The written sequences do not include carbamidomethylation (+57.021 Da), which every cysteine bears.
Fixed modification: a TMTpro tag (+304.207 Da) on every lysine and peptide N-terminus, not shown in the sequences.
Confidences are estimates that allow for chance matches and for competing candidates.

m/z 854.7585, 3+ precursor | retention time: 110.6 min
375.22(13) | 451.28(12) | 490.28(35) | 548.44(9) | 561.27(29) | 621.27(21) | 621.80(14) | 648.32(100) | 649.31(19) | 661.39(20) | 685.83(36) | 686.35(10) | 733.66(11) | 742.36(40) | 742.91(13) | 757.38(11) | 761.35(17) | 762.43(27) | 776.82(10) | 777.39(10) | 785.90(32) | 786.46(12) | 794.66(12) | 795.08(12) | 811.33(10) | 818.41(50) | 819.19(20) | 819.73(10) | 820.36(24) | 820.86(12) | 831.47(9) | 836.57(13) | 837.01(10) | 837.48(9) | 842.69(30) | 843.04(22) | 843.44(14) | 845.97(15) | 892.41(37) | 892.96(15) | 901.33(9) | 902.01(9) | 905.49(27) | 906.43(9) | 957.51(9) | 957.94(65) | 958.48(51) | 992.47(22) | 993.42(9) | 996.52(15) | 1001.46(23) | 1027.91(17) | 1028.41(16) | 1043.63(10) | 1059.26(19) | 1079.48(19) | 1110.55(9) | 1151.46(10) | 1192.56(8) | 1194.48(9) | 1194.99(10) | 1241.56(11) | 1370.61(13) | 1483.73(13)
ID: QDLTSFNMELSSSGISADLSR
How sure: confident, 99%
Alternatives: nothing close
Elemental formula: C101[13C]7H177N27[15N]2O40S | Explained intensity: 58% | Source protein: Integrin alpha-L (ITGAL, P20701) | Position in protein: 340-360 | Neutral mass: 2561.254 Da | Stretches of unproven order: Q1-T4, S5-F6, L19-S20
Fragment annotation: [(375.22, "y3"), (490.28, "y4"), (561.27, "y5"), (648.32, "y6"), (649.31, "y6 M+1"), (661.39, "b3 or y13++"), (685.83, "b9++"), (742.36, "b10++"), (761.35, "y7"), (762.43, "b4"), (776.82, "b11-H2O++"), (785.90, "b11++"), (818.41, "y8"), (820.36, "b12-H2O++"), (831.47, "b5-H2O"), (901.33, "b14++ or y17++"), (905.49, "y9"), (906.43, "y9 M+1"), (957.94, "b15++"), (992.47, "y10"), (993.42, "y10 M+1"), (996.52, "b6"), (1001.46, "b16++"), (1079.48, "y11"), (1110.55, "b7"), (1192.56, "y12"), (1194.48, "b20++"), (1241.56, "b8"), (1370.61, "b9"), (1483.73, "b10")]

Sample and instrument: Organism: Homo sapiens. Cleavage enzyme: trypsin. Tandem mass spectra were obtained by CID. MS2 resolution: low (0.5 m/z tolerance).